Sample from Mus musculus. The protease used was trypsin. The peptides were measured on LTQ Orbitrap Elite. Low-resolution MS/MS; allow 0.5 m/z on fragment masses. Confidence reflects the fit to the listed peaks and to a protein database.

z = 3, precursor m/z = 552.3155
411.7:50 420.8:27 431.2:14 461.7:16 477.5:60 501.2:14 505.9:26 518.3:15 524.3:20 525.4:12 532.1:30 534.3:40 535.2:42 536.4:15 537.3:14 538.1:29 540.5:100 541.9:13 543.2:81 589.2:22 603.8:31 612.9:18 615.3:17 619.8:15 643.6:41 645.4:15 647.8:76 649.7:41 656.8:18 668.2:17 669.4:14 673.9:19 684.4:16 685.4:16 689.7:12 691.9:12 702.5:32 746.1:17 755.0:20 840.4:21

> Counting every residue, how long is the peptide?
15 amino acid residues.

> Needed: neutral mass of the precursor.
Subtract 1.00728 from the m/z and multiply the result by 3: 1653.925 Da.

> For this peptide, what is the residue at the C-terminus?
Lysine (K).

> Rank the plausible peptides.
HGC(cam)TVLTALGTILK(carb)K - 85% or something unlisted - 15%

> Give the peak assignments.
{"477.5": "b9²⁺", "702.5": "y6", "420.8": "b8²⁺", "505.9": "b10²⁺", "840.4": "b8", "755.0": "b14²⁺", "612.9": "b12²⁺", "684.4": "y6-H2O", "645.4": "y5", "431.2": "y3"}